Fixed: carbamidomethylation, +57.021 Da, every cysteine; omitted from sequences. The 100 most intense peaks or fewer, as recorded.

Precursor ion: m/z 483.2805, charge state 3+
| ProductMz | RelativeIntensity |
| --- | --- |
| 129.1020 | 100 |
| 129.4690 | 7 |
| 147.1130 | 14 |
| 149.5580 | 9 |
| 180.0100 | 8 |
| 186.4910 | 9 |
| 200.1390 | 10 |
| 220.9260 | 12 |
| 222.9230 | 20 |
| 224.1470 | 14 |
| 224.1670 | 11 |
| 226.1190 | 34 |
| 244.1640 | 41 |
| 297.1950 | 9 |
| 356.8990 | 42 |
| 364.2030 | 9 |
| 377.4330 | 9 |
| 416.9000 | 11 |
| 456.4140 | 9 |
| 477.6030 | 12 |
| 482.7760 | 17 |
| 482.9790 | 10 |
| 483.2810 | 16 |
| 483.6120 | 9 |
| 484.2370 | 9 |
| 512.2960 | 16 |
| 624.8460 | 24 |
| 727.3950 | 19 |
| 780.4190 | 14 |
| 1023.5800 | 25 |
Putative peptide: KAPQPAKPKEEPK
Match confidence: very strong
Molecular formula: C65H110N18O19
Monoisotopic mass: 1446.8195 Da
Error: +0.1 ppm
Bond coverage: 6 of 12
Observed mass: 1446.820 Da
Peak annotations: y1-H2O 129.1020, y1 147.1130, b2 200.1390, y2 244.1640, b3 297.1950, y6^2+ 364.2030, y11^3+ 416.9000, p-NH3^3+ 477.6030, p^3+ 483.2810, p^3+ isotope 483.6120, y4-H2O 484.2370, y9^2+ 512.2960, y11^2+ 624.8460, y6 727.3950, y9 1023.5800

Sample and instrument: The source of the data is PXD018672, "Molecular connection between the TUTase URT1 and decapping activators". This one is from Arabidopsis thaliana. Digest: trypsin.